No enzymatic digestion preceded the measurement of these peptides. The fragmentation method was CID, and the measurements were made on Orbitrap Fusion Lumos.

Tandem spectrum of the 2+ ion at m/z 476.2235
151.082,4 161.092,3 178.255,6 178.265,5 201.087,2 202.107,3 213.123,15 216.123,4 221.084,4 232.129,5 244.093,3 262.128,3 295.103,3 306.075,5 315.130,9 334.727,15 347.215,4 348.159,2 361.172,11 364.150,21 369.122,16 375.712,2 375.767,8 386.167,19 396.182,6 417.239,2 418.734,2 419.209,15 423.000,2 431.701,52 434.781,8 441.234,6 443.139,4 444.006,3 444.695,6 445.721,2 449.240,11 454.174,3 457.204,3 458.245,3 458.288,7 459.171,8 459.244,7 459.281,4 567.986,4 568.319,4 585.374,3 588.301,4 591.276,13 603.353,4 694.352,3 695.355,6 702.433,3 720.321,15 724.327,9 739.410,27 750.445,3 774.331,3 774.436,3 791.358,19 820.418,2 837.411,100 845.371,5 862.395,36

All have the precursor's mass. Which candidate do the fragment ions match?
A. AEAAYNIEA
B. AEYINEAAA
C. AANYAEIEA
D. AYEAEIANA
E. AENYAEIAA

AEYINEAAA, listed as B.

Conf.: fairly confident, 95%
Ion assignments: 161.092: y2+; 201.087: b2+; 232.129: y3+; 315.130: int(NEA); 361.172: y4+; 364.150: b3+; 386.167: int(NEAA); 457.204: y5-H2O+; 588.301: y6+; 591.276: b5+; 720.321: b6+; 774.331: b7-NH3+; 791.358: b7+; 845.371: b8-NH3+; 862.395: b8+